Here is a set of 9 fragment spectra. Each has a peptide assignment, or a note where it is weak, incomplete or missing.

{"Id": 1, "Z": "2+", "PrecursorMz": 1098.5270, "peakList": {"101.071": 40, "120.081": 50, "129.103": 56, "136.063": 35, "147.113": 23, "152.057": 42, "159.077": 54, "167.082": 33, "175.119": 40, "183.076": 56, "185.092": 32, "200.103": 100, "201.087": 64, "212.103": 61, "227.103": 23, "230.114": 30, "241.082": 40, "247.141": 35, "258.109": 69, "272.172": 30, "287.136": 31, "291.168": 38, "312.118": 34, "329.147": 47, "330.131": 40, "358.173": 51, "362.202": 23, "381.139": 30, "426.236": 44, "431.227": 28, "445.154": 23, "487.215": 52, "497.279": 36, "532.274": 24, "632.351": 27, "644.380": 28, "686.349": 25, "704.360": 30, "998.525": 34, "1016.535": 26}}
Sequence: ASAQEPSIQAVALQATTS(+79.97)ASGK (0.85) or ASAQEPSIQAVALQATT(+79.97)SASGK (0.10)
The peaks do not settle the modification site.
Explained peaks for the first candidate: 147.113 is y1 +K; 291.168 is y3 +SG; 362.202 is y4 +A; 159.077 is b2 +AS; 230.114 is b3 +A; 358.173 is b4 +Q; 487.215 is b5 +E; 129.103 is y1-18; 431.227 is y5-98; 532.274 is y6-98; 704.360 is y8-98; 1016.535 is y11-98; 212.103 is b3-18; 287.136 is int. SAQ; 329.147 is int. AQE; 426.236 is int. PSIQ; 101.071 is imm. Q

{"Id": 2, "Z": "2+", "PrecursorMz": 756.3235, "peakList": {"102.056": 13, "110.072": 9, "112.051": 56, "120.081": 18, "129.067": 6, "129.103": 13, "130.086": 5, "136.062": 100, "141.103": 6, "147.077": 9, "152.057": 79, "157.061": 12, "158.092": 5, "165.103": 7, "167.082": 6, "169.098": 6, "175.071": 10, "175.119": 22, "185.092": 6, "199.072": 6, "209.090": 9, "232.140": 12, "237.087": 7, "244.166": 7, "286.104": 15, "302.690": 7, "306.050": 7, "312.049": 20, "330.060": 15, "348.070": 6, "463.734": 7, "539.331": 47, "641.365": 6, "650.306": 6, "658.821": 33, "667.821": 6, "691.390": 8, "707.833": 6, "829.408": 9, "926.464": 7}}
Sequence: SSEADNTTS(+79.97)PPIGR (0.55) or SSEADNT(+79.97)TSPPIGR (0.20) or SSEADNTT(+79.97)SPPIGR (0.15)
The peaks do not settle the modification site.
Explained peaks for the first candidate: 175.119 is y1 +R; 232.140 is y2 +G; 539.331 is y5 +PPI; 175.071 is b2 +SS; 158.092 is y1-17; 157.061 is b2-18; 286.104 is b3-18; 147.077 is a2; 102.056 is imm. E

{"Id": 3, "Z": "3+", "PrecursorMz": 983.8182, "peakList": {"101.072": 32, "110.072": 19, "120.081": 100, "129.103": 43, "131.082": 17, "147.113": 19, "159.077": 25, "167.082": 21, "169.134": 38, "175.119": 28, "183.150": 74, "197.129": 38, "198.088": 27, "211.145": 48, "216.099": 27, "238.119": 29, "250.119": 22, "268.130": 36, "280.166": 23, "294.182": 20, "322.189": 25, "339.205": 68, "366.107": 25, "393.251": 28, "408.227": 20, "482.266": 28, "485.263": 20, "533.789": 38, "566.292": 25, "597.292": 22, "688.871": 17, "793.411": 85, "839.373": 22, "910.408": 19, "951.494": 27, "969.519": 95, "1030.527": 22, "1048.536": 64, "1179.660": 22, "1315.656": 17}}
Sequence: KLGHSEFGLPIQSAAPST(+79.97)PGTPVDSTFK (0.60) or KLGHSEFGLPIQS(+79.97)AAPSTPGTPVDSTFK (0.15) or KLGHSEFGLPIQSAAPS(+79.97)TPGTPVDSTFK (0.10)
The peaks do not settle the modification site.
Explained peaks for the first candidate: 147.113 is y1 +K; 294.182 is y2 +F; 482.266 is y4 +ST; 597.292 is y5 +D; 793.411 is y7 +PV; 1048.536 is y10 +PGT; 969.519 is b9; 485.263 is b9^2; 533.789 is b10^2 +P; 1179.660 is b11 +I; 129.103 is y1-18; 1030.527 is y10-18; 566.292 is y11-98^2; 1315.656 is y13-98; 688.871 is b13-18^2; 131.082 is int. SA-28; 159.077 is int. SA; 169.134 is int. PV-28; 183.150 is int. LP-28; 197.129 is int. PV; 198.088 is int. QS-18; 211.145 is int. LP; 216.099 is int. QS; 339.205 is int. PIQ; 366.107 is int. PST(+79.97); 101.072 is imm. Q; 110.072 is imm. H; 120.081 is imm. F

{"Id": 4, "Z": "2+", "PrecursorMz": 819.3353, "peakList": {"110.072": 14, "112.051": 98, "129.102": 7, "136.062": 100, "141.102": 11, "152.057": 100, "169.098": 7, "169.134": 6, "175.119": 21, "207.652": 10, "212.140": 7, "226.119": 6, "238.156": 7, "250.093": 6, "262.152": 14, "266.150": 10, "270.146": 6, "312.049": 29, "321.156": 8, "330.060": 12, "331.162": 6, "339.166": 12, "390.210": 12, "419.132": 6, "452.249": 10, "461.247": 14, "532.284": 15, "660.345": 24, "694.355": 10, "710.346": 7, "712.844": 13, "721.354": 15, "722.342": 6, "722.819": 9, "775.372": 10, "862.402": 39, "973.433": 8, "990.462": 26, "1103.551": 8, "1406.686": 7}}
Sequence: S(+79.97)VTS(+79.97)LQSDQAAQSR (0.80) or SVT(+79.97)S(+79.97)LQSDQAAQSR (0.10) or S(+79.97)VT(+79.97)SLQSDQAAQSR (0.10)
The peaks do not settle the modification site.
Explained peaks for the first candidate: 175.119 is y1 +R; 262.152 is y2 +S; 390.210 is y3 +Q; 461.247 is y4 +A; 532.284 is y5 +A; 660.345 is y6 +Q; 775.372 is y7 +D; 862.402 is y8 +S; 990.462 is y9 +Q; 1103.551 is y10 +L; 973.433 is y9-17; 169.098 is b2-98; 270.146 is b3-98

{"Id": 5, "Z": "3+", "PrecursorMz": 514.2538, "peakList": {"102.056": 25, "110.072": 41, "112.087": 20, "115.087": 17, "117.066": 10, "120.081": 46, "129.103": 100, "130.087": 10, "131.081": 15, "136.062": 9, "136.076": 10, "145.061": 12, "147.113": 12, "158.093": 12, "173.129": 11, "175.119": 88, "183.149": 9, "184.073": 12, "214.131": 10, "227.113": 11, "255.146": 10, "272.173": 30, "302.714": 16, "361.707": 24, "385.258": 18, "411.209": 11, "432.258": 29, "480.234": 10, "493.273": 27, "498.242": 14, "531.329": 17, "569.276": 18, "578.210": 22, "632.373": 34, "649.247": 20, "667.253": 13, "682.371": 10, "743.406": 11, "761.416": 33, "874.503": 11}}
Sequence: RGS(+79.97)QSALETVKER (0.98)
Explained peaks: 175.119 is y1 +R; 432.258 is y3 +KE; 531.329 is y4 +V; 632.373 is y5 +T; 761.416 is y6 +E; 874.503 is y7 +L; 214.131 is b2 +RG; 667.253 is b6; 158.093 is y1-17; 743.406 is y6-18; 411.209 is b4-98; 498.242 is b5-98; 578.210 is b5-18; 569.276 is b6-98; 649.247 is b6-18; 682.371 is b7-98; 102.056 is imm. E; 112.087 is imm. R-17

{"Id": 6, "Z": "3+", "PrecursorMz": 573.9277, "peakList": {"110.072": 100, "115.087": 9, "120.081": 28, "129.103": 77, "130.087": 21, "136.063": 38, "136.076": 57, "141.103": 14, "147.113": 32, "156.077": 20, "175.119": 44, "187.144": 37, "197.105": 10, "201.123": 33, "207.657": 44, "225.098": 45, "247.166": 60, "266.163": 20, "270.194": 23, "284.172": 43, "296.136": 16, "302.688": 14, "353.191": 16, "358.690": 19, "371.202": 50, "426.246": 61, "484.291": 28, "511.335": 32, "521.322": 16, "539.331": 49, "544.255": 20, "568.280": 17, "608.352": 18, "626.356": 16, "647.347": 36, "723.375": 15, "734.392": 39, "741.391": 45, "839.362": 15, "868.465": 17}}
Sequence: RISS(+79.97)ISDM(+15.99)SYLSHK (0.50) or RIS(+79.97)SISDM(+15.99)SYLSHK (0.35)
The peaks do not settle the modification site.
Explained peaks for the first candidate: 147.113 is y1 +K; 284.172 is y2 +H; 371.202 is y3 +S; 484.291 is y4 +L; 647.347 is y5 +Y; 734.392 is y6 +S; 270.194 is b2 +RI; 839.362 is b7; 129.103 is y1-18; 130.087 is y1-17; 266.163 is y2-18; 353.191 is y3-18; 358.690 is y6-18^2; 426.246 is b4-98; 539.331 is b5-98; 626.356 is b6-98; 741.391 is b7-98; 197.105 is int. SH-28; 201.123 is int. IS; 225.098 is int. SH; 110.072 is imm. H; 136.076 is imm. Y

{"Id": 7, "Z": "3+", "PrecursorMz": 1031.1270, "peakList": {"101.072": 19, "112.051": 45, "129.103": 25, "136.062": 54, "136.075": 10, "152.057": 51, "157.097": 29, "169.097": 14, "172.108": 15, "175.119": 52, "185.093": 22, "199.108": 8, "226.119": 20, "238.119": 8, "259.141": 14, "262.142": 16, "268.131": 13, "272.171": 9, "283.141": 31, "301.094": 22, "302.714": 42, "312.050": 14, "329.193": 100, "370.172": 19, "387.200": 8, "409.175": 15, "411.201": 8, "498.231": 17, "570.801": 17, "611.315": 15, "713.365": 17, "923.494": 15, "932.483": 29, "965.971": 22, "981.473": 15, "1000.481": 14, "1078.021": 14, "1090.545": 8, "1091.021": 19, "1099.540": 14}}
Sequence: SPGQQLS(+79.97)PTSPTGYSPTSPQYS(+79.97)PRTPGR (0.20) or SPGQQLS(+79.97)PTSPTGYSPTSPQYSPRT(+79.97)PGR (0.20) or SPGQQLSPTS(+79.97)PTGYSPTSPQYS(+79.97)PRTPGR (0.15) or SPGQQLSPTS(+79.97)PTGYSPTSPQYSPRT(+79.97)PGR (0.15)
The peaks do not settle the modification site.
Explained peaks for the first candidate: 175.119 is y1 +R; 329.193 is y3 +PG; 185.093 is b2 +SP; 370.172 is b4 +GQ; 498.231 is b5 +Q; 611.315 is b6 +L; 570.801 is y10-98^2; 713.365 is y13-98^2; 965.971 is y18-98^2; 157.097 is a2; 283.141 is int. PGQ; 409.175 is int. TGYS; 411.201 is int. PGQQ; 101.072 is imm. Q; 136.075 is imm. Y

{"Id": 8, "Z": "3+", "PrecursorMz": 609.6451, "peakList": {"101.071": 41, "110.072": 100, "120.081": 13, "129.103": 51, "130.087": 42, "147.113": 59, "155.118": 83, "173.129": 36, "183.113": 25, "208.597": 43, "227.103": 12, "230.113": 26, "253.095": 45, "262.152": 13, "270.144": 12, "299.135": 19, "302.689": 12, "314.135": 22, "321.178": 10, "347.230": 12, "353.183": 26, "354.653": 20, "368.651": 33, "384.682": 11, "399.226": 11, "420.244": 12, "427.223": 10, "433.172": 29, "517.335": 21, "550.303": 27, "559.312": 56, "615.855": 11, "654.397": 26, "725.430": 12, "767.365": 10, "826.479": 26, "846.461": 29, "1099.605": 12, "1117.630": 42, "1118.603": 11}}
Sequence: S(+79.97)ISTQLPGHTAHGLSLK (0.90) or SIS(+79.97)TQLPGHTAHGLSLK (0.05)
The peaks do not settle the modification site.
Explained peaks for the first candidate: 147.113 is y1 +K; 347.230 is y3 +SL; 517.335 is y5 +GL; 654.397 is y6 +H; 725.430 is y7 +A; 826.479 is y8 +T; 1117.630 is y11 +PGH; 559.312 is y11^2; 615.855 is y12^2 +L; 129.103 is y1-18; 130.087 is y1-17; 1099.605 is y11-18; 550.303 is y11-18^2; 183.113 is b2-98; 270.144 is b3-98; 253.095 is a2; 230.113 is int. TQ; 101.071 is imm. Q; 110.072 is imm. H

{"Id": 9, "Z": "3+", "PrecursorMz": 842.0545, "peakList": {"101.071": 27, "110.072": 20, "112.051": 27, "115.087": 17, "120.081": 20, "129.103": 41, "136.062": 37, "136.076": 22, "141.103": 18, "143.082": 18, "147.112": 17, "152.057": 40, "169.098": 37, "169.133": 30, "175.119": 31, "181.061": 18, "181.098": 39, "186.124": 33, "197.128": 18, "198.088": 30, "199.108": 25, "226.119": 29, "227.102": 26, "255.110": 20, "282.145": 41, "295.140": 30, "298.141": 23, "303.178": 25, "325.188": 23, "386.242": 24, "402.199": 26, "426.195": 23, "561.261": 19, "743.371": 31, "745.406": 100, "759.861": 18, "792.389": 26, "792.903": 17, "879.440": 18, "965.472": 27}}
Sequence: S(+79.97)QPTTPVQSPAEQAEGFKNEGNK (0.85)
Explained peaks: 147.112 is y1 +K; 561.261 is y5; 759.861 is y14^2; 965.472 is y18^2; 129.103 is y1-18; 198.088 is b2-98; 295.140 is b3-98; 101.071 is imm. Q; 120.081 is imm. F

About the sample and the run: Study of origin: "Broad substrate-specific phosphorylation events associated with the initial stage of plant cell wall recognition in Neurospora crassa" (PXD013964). Origin (species): Neurospora crassa. Proteins were cut into peptides with trypsin. Instrument = Q Exactive.